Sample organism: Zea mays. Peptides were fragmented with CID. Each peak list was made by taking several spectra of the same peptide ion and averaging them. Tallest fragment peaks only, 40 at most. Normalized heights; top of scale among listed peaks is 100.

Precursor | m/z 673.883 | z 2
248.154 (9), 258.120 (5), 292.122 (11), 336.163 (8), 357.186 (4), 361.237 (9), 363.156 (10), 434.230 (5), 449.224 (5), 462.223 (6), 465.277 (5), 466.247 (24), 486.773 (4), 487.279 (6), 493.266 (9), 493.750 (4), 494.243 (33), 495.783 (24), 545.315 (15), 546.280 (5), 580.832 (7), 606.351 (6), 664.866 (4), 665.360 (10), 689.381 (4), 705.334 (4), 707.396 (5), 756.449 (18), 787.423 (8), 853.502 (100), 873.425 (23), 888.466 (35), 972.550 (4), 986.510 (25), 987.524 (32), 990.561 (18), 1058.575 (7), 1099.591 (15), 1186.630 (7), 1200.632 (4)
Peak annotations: y2 at 248.15, b2 at 258.12, b3 at 357.19, y3 at 361.24, a4 at 466.25, y10-H2O++ at 486.77, int PGGPAI at 493.27, b10++ at 493.75, b4 at 494.24, y10++ at 495.78, y11++ at 545.32, y12++ at 580.83, precursor-H2O++ at 664.87, precursor-NH3++ at 665.36, b7 at 705.33, y8 at 756.45, y9 at 853.50, b9 at 873.43, y10-H2O at 972.55, b10 at 986.51, y10 at 990.56, b11 at 1099.59, b12 at 1200.63
Peptide matches:
#1 WAVHPGGPAILTK (secure)
Modified residues: none
Molecular formula: C64H99N17O15
Backbone bonds with an ion: 10 of 12